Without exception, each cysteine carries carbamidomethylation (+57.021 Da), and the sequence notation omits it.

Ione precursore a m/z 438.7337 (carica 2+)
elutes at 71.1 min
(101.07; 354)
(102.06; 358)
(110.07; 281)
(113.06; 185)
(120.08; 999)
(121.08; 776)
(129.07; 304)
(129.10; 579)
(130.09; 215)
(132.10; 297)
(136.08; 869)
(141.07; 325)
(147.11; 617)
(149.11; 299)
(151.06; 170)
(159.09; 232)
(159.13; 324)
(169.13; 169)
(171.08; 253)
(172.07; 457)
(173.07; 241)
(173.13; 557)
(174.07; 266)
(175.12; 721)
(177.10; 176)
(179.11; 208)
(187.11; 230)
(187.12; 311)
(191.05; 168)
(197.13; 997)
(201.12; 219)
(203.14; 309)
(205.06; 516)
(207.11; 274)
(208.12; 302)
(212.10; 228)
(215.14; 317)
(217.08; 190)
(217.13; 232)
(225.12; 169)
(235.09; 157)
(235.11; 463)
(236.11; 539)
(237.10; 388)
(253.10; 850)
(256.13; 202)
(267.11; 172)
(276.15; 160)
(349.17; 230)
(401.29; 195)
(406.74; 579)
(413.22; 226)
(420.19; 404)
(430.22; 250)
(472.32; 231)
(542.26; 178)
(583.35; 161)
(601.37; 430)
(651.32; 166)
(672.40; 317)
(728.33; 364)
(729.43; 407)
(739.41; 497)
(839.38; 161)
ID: M[Oxidation]GAEALLR, probability 0.90
Modified residues: oxidation on M1; Formula: C36H65N11O12S; Mass error: -0.7 ppm; Cleavages seen: 6 of 7; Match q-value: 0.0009; Source protein: Phosphoinositide phospholipase C (LOC112273218, A9TA87); Position in protein: 33-40; Organism: Physcomitrium patens; Observed mass: 875.453 Da
Interpreted peaks: 102.06 is imm. E; 141.07 is b2-CH4SO; 175.12 is y1; 205.06 is b2; 212.10 is b3-CH4SO; 401.29 is y3; 406.74 is precursor-CH4SO²⁺; 430.22 is precursor-NH3²⁺; 472.32 is y4; 583.35 is y5-H2O; 601.37 is y5; 672.40 is y6; 729.43 is y7

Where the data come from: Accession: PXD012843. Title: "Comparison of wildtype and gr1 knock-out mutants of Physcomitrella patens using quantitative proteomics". The specimen is from Physcomitrium patens. The sample: material: protonema; treatment: high light; time: 1 h; mixed genotypes: wild type background (plastid roGFP2 sensor line) and gr1 knockout. Proteins were digested with trypsin. Instrument used: Q Exactive. Fragmentation used: HCD.